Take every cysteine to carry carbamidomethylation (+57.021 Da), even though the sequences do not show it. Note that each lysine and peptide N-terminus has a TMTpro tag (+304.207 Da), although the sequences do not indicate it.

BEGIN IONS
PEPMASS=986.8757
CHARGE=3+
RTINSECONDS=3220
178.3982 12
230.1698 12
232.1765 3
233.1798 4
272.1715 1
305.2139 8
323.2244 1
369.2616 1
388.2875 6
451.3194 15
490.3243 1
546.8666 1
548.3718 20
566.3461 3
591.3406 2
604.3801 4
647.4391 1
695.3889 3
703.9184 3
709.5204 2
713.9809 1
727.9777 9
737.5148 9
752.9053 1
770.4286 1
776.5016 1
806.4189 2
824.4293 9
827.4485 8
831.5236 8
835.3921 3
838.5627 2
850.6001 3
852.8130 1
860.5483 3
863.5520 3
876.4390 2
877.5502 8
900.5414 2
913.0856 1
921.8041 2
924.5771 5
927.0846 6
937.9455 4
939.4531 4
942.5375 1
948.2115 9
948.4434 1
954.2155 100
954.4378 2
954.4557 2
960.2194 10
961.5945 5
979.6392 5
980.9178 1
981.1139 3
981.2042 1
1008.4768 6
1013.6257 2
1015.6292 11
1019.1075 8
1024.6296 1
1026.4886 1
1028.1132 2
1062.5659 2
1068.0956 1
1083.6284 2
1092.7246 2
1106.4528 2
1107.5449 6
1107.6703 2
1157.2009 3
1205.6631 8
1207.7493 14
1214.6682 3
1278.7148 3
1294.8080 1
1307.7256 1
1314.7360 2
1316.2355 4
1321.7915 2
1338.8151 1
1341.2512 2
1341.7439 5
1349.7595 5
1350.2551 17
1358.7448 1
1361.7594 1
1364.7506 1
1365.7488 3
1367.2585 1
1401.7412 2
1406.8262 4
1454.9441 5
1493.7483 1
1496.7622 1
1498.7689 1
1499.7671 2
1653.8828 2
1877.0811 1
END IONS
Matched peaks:
precursor-H3PO4³⁺	954.2155
y1	451.3194
b5	1207.7493
y4	824.4293
b1	737.5148
b10-H3PO4²⁺	1019.1075
y9-H3PO4²⁺	827.4485
b13-H3PO4²⁺	1205.6631
whole tag	305.2139
b7²⁺	877.5502
b8²⁺	927.0846
y6-H3PO4	1008.4768
y7-H3PO4	1107.5449
b9-H3PO4²⁺	961.5945
b3	979.6392
y5	939.4531
b5²⁺	604.3801
y2	566.3461
b2	850.6001
y3	695.3889
y9-H3PO4	1653.8828
b4	1092.7246
y4-H2O	806.4189
y9²⁺	876.4390
y6	1106.4528
b6	1321.7915
b11-H3PO4²⁺	1083.6284
y13-H3PO4²⁺	1062.5659
a1	709.5204
b10²⁺	1068.0956
b4²⁺	546.8666
precursor-NH3³⁺	981.2042
b3²⁺	490.3243
b1²⁺	369.2616
y8-H3PO4²⁺	770.4286
Peptide: KIEIDNKVS[+79.9663]DEEDK (prob. 99%)
Calculated mass: 2957.6105 Da | Precursor mass error: -1.8 ppm | Explained intensity: 53% | Bond coverage: 13 of 13 | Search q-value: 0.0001 | Protein match: Centromere protein C (CENPC, Q03188) | Taxon: Homo sapiens | Residues whose order the peaks leave open: none

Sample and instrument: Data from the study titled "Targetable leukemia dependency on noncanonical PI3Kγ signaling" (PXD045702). Organism: Homo sapiens. Urea lysis, reduction/alkylation, LysC/trypsin digestion, TMTpro-18plex labelling, Fe-NTA phosphopeptide enrichment (mini-phos), StageTip desalting; nanoLC on Accucore C18 column, Orbitrap Fusion Lumos with FAIMSpro, high-resolution MS2. The sample: extract: phosphopeptide enrichment (Fe-NTA). Protein digestion was performed with trypsin. Instrument used: Orbitrap Fusion Lumos. Fragmentation used: HCD.